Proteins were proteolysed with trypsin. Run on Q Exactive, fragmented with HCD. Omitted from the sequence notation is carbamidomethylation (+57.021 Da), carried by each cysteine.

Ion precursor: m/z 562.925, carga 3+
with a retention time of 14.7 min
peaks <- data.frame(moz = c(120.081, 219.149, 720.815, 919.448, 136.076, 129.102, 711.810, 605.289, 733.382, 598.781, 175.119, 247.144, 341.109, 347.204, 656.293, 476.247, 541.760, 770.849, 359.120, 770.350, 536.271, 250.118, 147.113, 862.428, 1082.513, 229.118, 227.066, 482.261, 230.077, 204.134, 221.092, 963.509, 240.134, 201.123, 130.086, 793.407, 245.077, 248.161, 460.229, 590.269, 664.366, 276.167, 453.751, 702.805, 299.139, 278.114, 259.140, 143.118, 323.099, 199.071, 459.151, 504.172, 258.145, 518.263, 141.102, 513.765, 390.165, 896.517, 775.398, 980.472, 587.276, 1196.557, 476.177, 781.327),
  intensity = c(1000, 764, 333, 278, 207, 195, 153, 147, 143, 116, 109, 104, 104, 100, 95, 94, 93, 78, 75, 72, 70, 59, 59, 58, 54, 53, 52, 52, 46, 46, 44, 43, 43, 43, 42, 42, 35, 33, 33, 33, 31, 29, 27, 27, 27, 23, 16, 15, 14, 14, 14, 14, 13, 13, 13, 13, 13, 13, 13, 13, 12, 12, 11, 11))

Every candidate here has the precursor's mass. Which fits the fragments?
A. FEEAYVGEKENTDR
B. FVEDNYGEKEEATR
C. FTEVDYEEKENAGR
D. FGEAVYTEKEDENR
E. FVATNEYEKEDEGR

(B)

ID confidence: 0.99
Peak identities: Imm-F 120.081, a2 219.149, y12^2 720.815, y8 919.448, Imm-Y 136.076, y12-H2O^2 711.810, y5 605.289, y6 733.382, y10^2 598.781, y1 175.119, b2 247.144, internal-EDN-H2O 341.109, y3 347.204, y11^2 656.293, y4 476.247, y9^2 541.760, y13^2 iso1 770.849, internal-EDN 359.120, y13^2 770.350, internal-NY-CO 250.118, y7 862.428, y9 1082.513, internal-VE 229.118, internal-ED-H2O 227.066, internal-DN 230.077, internal-EK-H2O 240.134, internal-VE-CO 201.123, internal-ED 245.077, y8^2 460.229, y10-NH3^2 590.269, y2 276.167, internal-NY 278.114, y2-NH3 259.140, internal-EK 258.145, y5-H2O 587.276, y10 1196.557
Probable co-eluting peptide: YGIEKPYEK, charge 2, m/z 563.79; its peaks: y1 147.113, b2 221.092, y4 536.271, y5 664.366, y6 793.407, y8 963.509, b8 980.472